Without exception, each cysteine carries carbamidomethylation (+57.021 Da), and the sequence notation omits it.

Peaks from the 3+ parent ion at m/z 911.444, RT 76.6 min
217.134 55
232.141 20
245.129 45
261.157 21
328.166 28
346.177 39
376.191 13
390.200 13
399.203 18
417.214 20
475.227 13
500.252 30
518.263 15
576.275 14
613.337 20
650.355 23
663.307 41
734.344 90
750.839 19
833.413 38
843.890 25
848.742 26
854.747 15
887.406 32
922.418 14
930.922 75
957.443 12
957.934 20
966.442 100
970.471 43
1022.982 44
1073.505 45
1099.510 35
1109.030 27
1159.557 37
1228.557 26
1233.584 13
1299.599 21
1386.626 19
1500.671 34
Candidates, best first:
#1 GIPFTATLASSSVNSAEEHVASTNEGR (confident)
Monoisotopic mass: 2731.3049 Da
Matched intensity: 85%
Bonds covered: 21 of 26
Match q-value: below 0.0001
Protein: DNA excision repair protein ERCC-5 (ERCC5, P28715)
Position in protein: 439-465
Taxon: Homo sapiens
Neutral mass: 2731.310 Da
Matched peaks:
internal PF-CO	217.134
y2	232.141
internal PF	245.129
internal PFT-H2O	328.166
internal PFT	346.177
y8++	417.214
y4	475.227
internal PFTAT	518.263
y5	576.275
y6	663.307
y7	734.344
y14++	750.839
y8	833.413
y16++	843.890
y25+++	854.747
y17++	887.406
y18++	930.922
y19-H2O++	957.443
y19-NH3++	957.934
y19++	966.442
y9	970.471
y20++	1022.982
y21++	1073.505
y10	1099.510
y22++	1109.030
y23++	1159.557
y11	1228.557
y12	1299.599
y13	1386.626
y14	1500.671

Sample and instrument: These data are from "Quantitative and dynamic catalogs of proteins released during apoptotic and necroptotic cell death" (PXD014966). Origin (species): Homo sapiens. Recorded for this sample: time: 7 h; method: label-free. Peptides were generated by digestion with trypsin. Method used for fragmentation: HCD.